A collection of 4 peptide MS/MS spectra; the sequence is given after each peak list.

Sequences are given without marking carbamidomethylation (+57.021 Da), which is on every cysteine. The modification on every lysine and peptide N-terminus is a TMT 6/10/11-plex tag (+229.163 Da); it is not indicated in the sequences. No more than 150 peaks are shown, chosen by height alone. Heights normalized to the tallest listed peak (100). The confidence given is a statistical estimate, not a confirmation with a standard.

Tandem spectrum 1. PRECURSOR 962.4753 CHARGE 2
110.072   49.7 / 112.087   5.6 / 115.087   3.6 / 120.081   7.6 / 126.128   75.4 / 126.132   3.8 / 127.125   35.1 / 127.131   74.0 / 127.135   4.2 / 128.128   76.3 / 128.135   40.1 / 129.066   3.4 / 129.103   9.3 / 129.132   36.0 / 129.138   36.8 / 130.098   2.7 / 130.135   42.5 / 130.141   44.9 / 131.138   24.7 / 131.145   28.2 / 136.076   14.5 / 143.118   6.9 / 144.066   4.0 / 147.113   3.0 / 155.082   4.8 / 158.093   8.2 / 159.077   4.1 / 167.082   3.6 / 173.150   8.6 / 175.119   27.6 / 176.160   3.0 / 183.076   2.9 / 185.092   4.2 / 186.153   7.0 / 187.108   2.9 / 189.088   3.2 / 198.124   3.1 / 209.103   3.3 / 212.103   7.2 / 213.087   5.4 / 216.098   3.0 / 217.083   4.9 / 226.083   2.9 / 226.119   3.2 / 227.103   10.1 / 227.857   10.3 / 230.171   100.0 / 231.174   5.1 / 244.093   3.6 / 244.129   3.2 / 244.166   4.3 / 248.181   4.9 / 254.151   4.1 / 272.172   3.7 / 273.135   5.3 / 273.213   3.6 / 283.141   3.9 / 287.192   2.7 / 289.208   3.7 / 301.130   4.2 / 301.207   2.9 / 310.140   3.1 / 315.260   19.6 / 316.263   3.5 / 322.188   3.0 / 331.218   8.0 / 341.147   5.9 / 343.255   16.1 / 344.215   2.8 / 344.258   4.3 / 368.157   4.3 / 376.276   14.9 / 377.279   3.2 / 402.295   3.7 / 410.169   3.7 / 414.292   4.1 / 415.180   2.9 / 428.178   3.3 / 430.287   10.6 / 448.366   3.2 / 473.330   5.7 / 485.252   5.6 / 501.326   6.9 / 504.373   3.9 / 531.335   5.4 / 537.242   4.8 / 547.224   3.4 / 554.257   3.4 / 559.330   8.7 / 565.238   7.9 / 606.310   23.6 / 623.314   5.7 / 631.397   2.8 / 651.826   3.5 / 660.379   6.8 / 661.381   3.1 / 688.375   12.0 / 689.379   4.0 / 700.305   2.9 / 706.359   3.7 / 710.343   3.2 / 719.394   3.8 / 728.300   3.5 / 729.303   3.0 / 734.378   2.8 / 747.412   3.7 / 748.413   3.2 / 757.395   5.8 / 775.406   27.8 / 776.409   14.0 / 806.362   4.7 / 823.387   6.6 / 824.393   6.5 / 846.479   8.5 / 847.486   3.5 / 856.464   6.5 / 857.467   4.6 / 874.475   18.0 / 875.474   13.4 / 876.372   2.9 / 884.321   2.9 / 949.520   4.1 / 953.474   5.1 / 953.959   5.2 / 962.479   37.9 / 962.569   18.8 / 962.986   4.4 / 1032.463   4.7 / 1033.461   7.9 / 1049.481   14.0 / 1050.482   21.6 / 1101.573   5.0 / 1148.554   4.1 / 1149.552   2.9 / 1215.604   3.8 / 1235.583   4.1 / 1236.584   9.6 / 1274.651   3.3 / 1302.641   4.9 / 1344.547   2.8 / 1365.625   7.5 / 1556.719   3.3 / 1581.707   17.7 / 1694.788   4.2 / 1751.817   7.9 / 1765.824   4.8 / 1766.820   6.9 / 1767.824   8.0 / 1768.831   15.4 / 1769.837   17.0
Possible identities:
- LSEESVPENSHYFR via the M+1 peak - confident, 99%
Theoretical neutral mass: 1921.9373 Da; Backbone bonds with an ion: 10 of 13; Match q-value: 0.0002
Labelled peaks: 110.07 Imm-H; 112.09 Imm-R-NH3; 120.08 Imm-F; 126.13 reporter ion; 126.13 reporter ion; 127.13 reporter ion; 127.13 reporter ion; 127.14 reporter ion; 128.13 reporter ion; 128.14 reporter ion; 129.13 reporter ion; 129.14 reporter ion; 130.14 reporter ion; 130.14 reporter ion; 131.14 reporter ion; 131.15 reporter ion; 136.08 Imm-Y; 158.09 y1-NH3; 175.12 y1; 230.17 tag ion; 231.17 tag ion isotope; 315.26 a1; 316.26 a1 isotope; 322.19 y2; 341.15 internal PEN; 343.26 b1; 344.26 b1 isotope; 402.30 a2; 428.18 internal PENS; 430.29 b2; 485.25 y3; 531.34 a3; 559.33 b3; 565.24 internal PENSH; 660.38 a4; 661.38 a4 isotope; 688.38 b4; 689.38 b4 isotope; 728.30 internal PENSHY; 729.30 internal PENSHY isotope; 747.41 a5; 748.41 a5 isotope; 757.40 b5-H2O; 775.41 b5; 776.41 b5 isotope; 806.36 y6-NH3; 823.39 y6; 824.39 y6 isotope; 846.48 a6; 847.49 a6 isotope; 856.46 b6-H2O; 857.47 b6-H2O isotope; 874.48 b6; 875.47 b6 isotope; 953.47 prec-NH3^2+; 1032.46 y8-NH3; 1033.46 y8-NH3 isotope; 1049.48 y8; 1050.48 y8 isotope; 1148.55 y9; 1149.55 y9 isotope; 1235.58 y10; 1236.58 y10 isotope

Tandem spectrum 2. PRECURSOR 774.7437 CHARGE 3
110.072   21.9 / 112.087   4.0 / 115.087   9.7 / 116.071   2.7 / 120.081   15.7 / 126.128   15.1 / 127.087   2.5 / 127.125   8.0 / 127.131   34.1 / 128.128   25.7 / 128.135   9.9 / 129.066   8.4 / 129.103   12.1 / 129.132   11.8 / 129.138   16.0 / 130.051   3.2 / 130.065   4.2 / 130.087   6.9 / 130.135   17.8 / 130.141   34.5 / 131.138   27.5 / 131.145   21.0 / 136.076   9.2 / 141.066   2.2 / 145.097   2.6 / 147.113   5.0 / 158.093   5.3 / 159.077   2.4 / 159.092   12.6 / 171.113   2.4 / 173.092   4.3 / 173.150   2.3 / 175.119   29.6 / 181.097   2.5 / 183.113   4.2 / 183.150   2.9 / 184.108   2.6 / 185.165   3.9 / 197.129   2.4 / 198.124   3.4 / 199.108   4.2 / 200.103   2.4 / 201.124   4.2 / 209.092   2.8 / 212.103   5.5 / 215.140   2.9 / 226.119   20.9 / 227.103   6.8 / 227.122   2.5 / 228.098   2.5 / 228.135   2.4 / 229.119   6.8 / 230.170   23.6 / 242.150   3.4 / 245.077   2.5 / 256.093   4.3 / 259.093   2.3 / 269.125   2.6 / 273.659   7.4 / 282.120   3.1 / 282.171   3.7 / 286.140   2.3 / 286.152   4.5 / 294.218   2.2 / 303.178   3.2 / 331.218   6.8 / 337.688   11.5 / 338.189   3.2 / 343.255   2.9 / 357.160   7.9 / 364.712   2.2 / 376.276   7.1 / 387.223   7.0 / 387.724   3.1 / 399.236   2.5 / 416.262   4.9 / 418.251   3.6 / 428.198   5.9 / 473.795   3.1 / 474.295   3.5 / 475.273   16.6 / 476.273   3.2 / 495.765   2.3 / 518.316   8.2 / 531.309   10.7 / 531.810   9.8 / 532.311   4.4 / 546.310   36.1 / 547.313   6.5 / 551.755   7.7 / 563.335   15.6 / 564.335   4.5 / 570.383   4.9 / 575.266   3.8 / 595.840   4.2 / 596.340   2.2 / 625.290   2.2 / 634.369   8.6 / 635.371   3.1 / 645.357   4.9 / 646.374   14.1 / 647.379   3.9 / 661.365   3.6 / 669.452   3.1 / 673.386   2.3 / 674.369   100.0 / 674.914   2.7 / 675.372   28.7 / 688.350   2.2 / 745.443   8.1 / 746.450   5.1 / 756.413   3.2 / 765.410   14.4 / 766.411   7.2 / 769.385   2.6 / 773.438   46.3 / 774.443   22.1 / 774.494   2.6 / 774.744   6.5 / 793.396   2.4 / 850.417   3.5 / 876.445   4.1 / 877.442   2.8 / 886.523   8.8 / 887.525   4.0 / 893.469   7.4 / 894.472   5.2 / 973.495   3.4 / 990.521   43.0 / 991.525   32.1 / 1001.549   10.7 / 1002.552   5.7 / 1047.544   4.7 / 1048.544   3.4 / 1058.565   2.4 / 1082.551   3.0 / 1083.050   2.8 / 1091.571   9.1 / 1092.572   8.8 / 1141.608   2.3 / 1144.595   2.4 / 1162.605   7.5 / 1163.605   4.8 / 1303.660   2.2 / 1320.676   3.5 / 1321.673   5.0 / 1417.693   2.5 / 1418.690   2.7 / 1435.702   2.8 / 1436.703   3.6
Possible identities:
- TSGAQVLDGTATPQMAFLQR via the M+1 peak - confident, 99%
Theoretical neutral mass: 2320.2048 Da; Backbone bonds with an ion: 18 of 19; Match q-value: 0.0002
Labelled peaks: 112.09 Imm-R-NH3; 120.08 Imm-F; 126.13 reporter ion; 127.13 reporter ion; 127.13 reporter ion; 128.13 reporter ion; 128.14 reporter ion; 129.07 internal GA; 129.13 reporter ion; 129.14 reporter ion; 130.14 reporter ion; 130.14 reporter ion; 131.14 reporter ion; 131.15 reporter ion; 141.07 internal GT-H2O; 145.10 internal TA-CO; 158.09 y1-NH3; 159.08 internal GT; 171.11 internal TP-CO; 173.09 internal TA; 175.12 y1; 181.10 internal TP-H2O; 198.12 internal PQ-CO; 199.11 internal TP; 200.10 internal AQ; 201.12 internal LD-CO; 226.12 internal PQ; 227.12 internal PQ isotope; 228.14 internal QV; 229.12 internal LD; 230.17 tag ion; 242.15 internal LQ; 273.66 y4-NH3^2+; 282.17 y4^2+; 286.14 internal LDG; 286.15 y2-NH3; 303.18 y2; 331.22 b1; 357.16 internal PQM; 399.24 y3-NH3; 416.26 y3; 418.25 b2; 428.20 internal PQMA; 475.27 b3; 476.27 b3 isotope; 495.77 y8^2+; 518.32 a4; 546.31 b4; 547.31 b4 isotope; 563.34 y4; 564.34 y4 isotope; 575.27 internal PQMAF; 634.37 y5; 635.37 y5 isotope; 646.37 a5; 647.38 a5 isotope; 674.37 b5; 675.37 b5 isotope; 688.35 internal PQMAFL; 756.41 b6-NH3; 765.41 y6; 766.41 y6 isotope; 876.45 y7-NH3; 877.44 y7-NH3 isotope; 886.52 b7; 887.53 b7 isotope; 893.47 y7; 894.47 y7 isotope; 973.50 y8-NH3; 990.52 y8; 991.53 y8 isotope; 1001.55 b8; 1002.55 b8 isotope; 1058.57 b9; 1091.57 y9; 1092.57 y9 isotope; 1141.61 b10-H2O; 1144.60 y10-H2O; 1162.61 y10; 1163.61 y10 isotope; 1303.66 y12-NH3; 1320.68 y12; 1321.67 y12 isotope; 1417.69 y13-H2O; 1418.69 y13-NH3; 1435.70 y13; 1436.70 y13 isotope

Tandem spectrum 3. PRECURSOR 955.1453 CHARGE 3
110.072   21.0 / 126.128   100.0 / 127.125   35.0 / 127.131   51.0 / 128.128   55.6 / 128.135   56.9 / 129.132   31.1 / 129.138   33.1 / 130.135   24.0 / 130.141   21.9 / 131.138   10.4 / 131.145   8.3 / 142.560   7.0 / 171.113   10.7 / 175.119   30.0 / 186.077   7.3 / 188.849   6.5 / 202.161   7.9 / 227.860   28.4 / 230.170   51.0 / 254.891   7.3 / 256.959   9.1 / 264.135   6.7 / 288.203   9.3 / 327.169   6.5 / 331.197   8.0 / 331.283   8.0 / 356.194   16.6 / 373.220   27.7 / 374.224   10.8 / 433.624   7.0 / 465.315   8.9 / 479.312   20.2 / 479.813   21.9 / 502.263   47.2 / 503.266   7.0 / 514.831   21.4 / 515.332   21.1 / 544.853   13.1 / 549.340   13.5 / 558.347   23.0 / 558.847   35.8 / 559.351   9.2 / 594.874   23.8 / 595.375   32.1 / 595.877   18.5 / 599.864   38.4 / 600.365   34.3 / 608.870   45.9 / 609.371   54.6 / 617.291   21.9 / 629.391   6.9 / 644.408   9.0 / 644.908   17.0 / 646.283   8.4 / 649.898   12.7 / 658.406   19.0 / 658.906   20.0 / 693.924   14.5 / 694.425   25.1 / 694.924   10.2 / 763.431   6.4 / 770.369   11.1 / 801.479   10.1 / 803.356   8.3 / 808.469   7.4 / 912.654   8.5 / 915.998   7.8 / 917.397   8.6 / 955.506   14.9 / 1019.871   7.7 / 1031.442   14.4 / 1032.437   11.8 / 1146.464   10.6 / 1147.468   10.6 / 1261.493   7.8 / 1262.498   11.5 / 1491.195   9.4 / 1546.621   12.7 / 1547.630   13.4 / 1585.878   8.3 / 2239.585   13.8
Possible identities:
- LKQEASTVAVDDDNNADDEPTR via the M+2 peak - confident, 99%
Theoretical neutral mass: 2860.4092 Da; Backbone bonds with an ion: 15 of 21; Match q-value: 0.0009
Labelled peaks: 126.13 reporter ion; 127.13 reporter ion; 127.13 reporter ion; 128.13 reporter ion; 128.14 reporter ion; 129.13 reporter ion; 129.14 reporter ion; 130.14 reporter ion; 130.14 reporter ion; 131.14 reporter ion; 131.15 reporter ion; 171.11 internal VA; 175.12 y1; 230.17 tag ion; 356.19 y3-NH3; 373.22 y3; 374.22 y3 isotope; 479.31 b4^2+; 479.81 b4^2+ isotope; 502.26 y4; 503.27 y4 isotope; 514.83 b5^2+; 515.33 b5^2+ isotope; 549.34 b6-H2O^2+; 558.35 b6^2+; 558.85 b6^2+ isotope; 559.35 b6^2+ 2nd isotope; 599.86 b7-H2O^2+; 600.37 b7-H2O^2+ isotope; 608.87 b7^2+; 609.37 b7^2+ isotope; 617.29 y5; 658.41 b8^2+; 658.91 b8^2+ isotope; 693.92 b9^2+; 694.43 b9^2+ isotope; 694.92 b9^2+ 2nd isotope; 803.36 y7; 916.00 b13^2+; 917.40 y8; 1031.44 y9; 1032.44 y9 isotope; 1146.46 y10; 1147.47 y10 isotope; 1261.49 y11; 1262.50 y11 isotope; 1546.62 y14; 1547.63 y14 isotope

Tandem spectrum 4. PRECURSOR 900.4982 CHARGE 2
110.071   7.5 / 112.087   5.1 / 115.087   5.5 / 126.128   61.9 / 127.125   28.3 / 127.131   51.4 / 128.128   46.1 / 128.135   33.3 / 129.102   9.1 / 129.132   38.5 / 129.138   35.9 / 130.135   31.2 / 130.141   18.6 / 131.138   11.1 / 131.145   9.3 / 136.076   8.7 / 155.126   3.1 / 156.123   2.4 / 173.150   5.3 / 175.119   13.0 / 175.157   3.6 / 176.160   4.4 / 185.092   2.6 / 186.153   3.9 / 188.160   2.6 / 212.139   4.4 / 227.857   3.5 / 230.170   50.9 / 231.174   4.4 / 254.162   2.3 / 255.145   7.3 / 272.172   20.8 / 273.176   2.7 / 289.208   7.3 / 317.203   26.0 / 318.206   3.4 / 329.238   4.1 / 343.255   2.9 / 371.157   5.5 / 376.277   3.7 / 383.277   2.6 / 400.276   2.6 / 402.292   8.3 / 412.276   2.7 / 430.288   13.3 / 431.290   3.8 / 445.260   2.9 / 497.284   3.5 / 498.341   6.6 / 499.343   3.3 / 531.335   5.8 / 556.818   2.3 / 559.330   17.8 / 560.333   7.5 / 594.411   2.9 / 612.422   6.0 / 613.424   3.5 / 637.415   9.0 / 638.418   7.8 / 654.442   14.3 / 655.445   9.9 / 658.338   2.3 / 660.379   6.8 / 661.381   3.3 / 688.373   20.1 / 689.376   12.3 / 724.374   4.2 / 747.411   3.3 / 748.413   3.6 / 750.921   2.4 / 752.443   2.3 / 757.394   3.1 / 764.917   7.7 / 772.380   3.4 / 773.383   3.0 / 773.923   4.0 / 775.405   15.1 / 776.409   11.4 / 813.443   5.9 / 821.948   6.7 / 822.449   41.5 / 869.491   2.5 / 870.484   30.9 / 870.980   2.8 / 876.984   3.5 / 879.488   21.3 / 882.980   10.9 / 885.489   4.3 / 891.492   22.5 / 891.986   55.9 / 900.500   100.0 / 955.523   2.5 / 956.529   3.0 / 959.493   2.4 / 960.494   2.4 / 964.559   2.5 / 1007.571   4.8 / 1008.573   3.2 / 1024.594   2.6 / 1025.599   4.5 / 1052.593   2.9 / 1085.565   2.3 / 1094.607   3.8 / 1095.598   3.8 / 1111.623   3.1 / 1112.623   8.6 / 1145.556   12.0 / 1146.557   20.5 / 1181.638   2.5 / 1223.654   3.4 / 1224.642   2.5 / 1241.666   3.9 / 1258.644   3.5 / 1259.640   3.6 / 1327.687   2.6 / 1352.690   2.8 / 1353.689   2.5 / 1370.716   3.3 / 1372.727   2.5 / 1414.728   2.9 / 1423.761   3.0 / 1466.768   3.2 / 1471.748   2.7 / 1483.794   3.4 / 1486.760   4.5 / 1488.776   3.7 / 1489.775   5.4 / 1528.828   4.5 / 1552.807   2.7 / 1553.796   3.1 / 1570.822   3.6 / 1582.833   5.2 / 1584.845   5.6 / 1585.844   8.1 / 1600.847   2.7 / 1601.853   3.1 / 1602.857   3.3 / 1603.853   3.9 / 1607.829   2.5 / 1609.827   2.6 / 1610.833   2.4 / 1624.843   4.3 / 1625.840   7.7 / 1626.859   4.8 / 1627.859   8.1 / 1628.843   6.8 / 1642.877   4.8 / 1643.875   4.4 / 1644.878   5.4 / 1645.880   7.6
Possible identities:
- SLEESPSADLLRPR via the M+1 peak - confident, 99%
Theoretical neutral mass: 1797.9788 Da; Backbone bonds with an ion: 10 of 13; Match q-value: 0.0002
Labelled peaks: 112.09 Imm-R-NH3; 126.13 reporter ion; 127.13 reporter ion; 127.13 reporter ion; 128.13 reporter ion; 128.14 reporter ion; 129.13 reporter ion; 129.14 reporter ion; 130.14 reporter ion; 130.14 reporter ion; 131.14 reporter ion; 131.15 reporter ion; 175.12 y1; 230.17 tag ion; 231.17 tag ion isotope; 254.16 y2-H2O; 255.15 y2-NH3; 272.17 y2; 273.18 y2 isotope; 289.21 a1; 317.20 b1; 318.21 b1 isotope; 371.16 internal PSAD; 383.28 internal LLR; 402.29 a2; 412.28 b2-H2O; 430.29 b2; 431.29 b2 isotope; 531.34 a3; 559.33 b3; 560.33 b3 isotope; 637.42 y5-NH3; 638.42 y5-NH3 isotope; 654.44 y5; 655.45 y5 isotope; 660.38 a4; 661.38 a4 isotope; 688.37 b4; 689.38 b4 isotope; 747.41 a5; 748.41 a5 isotope; 752.44 y6-NH3; 757.39 b5-H2O; 775.41 b5; 776.41 b5 isotope; 891.49 prec-NH3^2+; 891.99 prec-NH3^2+ isotope; 959.49 b7; 960.49 b7 isotope; 1007.57 y9-NH3; 1008.57 y9-NH3 isotope; 1024.59 y9; 1025.60 y9 isotope; 1094.61 y10-NH3; 1111.62 y10; 1112.62 y10 isotope; 1145.56 b9; 1146.56 b9 isotope; 1258.64 b10; 1259.64 b10 isotope; 1352.69 y12-NH3; 1353.69 y12-NH3 isotope

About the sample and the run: The specimen is from Drosophila melanogaster. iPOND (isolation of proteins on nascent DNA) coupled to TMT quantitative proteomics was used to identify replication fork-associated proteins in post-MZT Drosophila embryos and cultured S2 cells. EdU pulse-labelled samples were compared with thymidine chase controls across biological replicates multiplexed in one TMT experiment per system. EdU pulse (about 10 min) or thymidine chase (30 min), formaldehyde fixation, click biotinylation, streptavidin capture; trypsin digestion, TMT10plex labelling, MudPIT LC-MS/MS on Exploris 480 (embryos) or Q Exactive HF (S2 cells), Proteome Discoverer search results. Conditions of this sample: extract: iPOND streptavidin pull-down of EdU-labelled nascent chromatin; multiplexed conditions: EdU pulse and thymidine chase replicates. Proteolysis: trypsin. How were the ions fragmented? By HCD.